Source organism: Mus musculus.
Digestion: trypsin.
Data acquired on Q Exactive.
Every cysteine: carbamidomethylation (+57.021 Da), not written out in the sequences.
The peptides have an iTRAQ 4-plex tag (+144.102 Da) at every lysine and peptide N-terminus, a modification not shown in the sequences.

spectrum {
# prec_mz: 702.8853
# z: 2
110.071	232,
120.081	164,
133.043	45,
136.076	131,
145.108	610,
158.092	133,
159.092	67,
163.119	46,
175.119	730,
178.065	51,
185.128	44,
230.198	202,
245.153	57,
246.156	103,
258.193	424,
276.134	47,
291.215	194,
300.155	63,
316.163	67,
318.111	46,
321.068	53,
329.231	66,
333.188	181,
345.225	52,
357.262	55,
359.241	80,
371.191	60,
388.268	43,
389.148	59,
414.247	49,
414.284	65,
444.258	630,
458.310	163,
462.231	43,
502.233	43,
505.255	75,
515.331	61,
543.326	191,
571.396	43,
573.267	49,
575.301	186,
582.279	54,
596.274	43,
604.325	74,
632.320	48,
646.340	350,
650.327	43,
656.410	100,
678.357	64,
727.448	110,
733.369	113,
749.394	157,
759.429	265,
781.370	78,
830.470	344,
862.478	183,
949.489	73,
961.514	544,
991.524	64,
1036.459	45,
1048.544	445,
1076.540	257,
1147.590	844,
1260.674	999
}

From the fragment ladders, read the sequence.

The uncharged mass of the precursor at m/z 702.8853 (2+) is 1403.756 Da.

y series, C-terminal residue first, counted from water plus a proton (19.018):
y1 175.119: +156.101 = R
y2 246.156: +71.037 = A
y3 333.188: +87.032 = S
y4 462.231: +129.043 = E
y ion 961.514: +499.283 = an unresolved gap
y ion 1076.540: +115.026 = D
Gap from the last y ion to MH+: 328.22 = a mass that would fit A + L/I, after taking off the terminal +144.10

From a start of one proton (1.007), the b ions read from the N-terminal end:
b1 258.193: +257.186 = L/I with the terminal +144.10
b2 329.231: +71.038 = A
b3 444.258: +115.027 = D
b4 575.301: +131.043 = M
b5 646.340: +71.039 = A

Given the precursor mass, the b ion at 646.340 and the y ion at 462.231 break bonds that are 297.20 apart: an unresolved gap

These singly charged ions give only part of the sequence: LADMA[297.20 Da]ESAR. Mass does not tell L from I, so L stands for either.

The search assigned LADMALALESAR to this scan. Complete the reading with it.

- LAL: calculated 297.205, observed 297.20
Its calculated mass is 1403.756 Da, and the precursor gives 1403.756.

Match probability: 0.99
Ions assigned: [(175.119, "y1"), (444.258, "b3"), (145.108, "cleaved tag"), (961.514, "y9"), (258.193, "b1"), (646.340, "b5"), (1076.540, "y10"), (230.198, "a1"), (575.301, "b4"), (333.188, "y3"), (158.092, "y1-17"), (246.156, "y2"), (316.163, "y3-17"), (329.231, "b2"), (389.148, "int. ADMA"), (318.111, "int. ADM"), (185.128, "int. AL"), (462.231, "y4")]